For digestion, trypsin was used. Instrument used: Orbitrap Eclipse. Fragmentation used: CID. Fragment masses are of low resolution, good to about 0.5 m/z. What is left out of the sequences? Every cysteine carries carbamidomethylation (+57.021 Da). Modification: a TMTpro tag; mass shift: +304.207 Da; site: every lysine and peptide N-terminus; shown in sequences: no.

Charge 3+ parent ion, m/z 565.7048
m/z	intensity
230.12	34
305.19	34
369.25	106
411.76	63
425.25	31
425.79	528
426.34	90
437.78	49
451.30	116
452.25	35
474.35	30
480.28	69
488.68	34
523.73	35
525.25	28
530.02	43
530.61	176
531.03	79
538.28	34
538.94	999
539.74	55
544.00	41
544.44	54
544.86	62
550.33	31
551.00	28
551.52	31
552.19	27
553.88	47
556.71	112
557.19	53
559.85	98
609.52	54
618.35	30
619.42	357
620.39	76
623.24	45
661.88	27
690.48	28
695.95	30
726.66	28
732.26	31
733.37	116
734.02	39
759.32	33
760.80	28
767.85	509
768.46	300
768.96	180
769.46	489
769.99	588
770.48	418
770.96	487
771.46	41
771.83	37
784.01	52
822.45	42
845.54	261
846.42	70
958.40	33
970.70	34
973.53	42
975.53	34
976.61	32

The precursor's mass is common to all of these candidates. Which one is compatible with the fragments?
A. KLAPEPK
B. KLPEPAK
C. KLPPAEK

Answer: B
Matched b and y ions stand at 7 for A, 10 for B and 8 for C.

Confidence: 95%
Peak annotations: b4++ = 538.94, b2++ = 425.79, y3 = 619.42, y5 = 845.54, y1 = 451.30, b1++ = 369.25, p-H2O+++ = 559.85, y3 isotope = 620.39, y5 isotope = 846.42, y1 isotope = 452.25